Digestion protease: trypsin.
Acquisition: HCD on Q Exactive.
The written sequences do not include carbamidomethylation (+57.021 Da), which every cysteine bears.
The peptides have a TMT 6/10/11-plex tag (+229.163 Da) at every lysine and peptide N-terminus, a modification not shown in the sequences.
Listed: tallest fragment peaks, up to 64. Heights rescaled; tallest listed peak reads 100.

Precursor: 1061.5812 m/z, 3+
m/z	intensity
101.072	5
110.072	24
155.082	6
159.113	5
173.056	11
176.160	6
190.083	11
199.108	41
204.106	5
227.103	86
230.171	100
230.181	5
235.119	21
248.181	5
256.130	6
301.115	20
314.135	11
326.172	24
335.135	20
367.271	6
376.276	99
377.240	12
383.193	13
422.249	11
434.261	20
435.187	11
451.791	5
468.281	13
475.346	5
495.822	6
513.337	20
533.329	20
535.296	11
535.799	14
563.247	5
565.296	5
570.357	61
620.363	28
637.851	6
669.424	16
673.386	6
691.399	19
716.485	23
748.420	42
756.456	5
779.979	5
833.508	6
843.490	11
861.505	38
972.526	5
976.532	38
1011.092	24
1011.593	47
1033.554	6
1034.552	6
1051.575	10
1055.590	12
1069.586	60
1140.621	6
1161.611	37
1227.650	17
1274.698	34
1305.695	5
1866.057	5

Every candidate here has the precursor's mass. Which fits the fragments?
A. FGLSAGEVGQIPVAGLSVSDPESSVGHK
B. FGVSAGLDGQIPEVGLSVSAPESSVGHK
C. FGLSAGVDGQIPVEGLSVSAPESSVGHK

Answer: B

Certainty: 0.99
Peaks accounted for:
376.276: y1
513.337: y2
570.357: y3
669.424: y4
756.456: y5
843.490: y6
422.249: y6++
972.526: y7
1069.586: y8
535.296: y8++
1140.621: y9
1227.650: y10
377.240: b1
434.261: b2
533.329: b3
620.363: b4
691.399: b5
748.420: b6
861.505: b7
976.532: b8
1033.554: b9
1161.611: b10
1274.698: b11
1051.575: y8-H2O
673.386: b5-H2O
833.508: a7
173.056: internal DG
199.108: internal PE-CO
227.103: internal PE
256.130: internal SAP
301.115: internal DGQ
314.135: internal PES
326.172: internal PEV
383.193: internal PEVG
101.072: Q immonium
110.072: H immonium
230.171: whole tag
535.799: y8++ isotope
1034.552: b9 isotope